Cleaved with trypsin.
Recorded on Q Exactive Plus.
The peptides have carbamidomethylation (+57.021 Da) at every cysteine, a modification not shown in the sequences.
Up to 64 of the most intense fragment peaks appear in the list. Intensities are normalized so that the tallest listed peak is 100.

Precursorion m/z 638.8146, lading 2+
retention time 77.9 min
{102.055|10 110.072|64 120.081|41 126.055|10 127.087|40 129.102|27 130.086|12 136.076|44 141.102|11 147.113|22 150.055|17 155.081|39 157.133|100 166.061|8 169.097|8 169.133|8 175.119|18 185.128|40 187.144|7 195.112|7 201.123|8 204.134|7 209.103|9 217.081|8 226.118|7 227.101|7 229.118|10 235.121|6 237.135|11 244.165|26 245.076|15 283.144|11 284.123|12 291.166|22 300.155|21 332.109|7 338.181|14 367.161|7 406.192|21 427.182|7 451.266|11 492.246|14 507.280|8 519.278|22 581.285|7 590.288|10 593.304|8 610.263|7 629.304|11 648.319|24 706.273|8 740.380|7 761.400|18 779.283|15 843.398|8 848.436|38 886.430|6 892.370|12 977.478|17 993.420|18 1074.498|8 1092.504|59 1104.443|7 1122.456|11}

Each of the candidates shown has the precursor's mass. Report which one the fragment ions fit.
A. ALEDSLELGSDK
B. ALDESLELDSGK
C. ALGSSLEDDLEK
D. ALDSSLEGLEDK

The answer is B, ALDESLELDSGK.

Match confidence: firm
Ions assigned: 102.055 Imm-E; 129.102 y1-H2O; 130.086 y1-NH3; 147.113 y1; 157.133 a2; 185.128 b2; 204.134 y2; 291.166 y3; 300.155 b3; 332.109 internal DES; 406.192 y4; 519.278 y5; 648.319 y6; 761.400 y7; 848.436 y8; 977.478 y9; 1074.498 y10-H2O; 1092.504 y10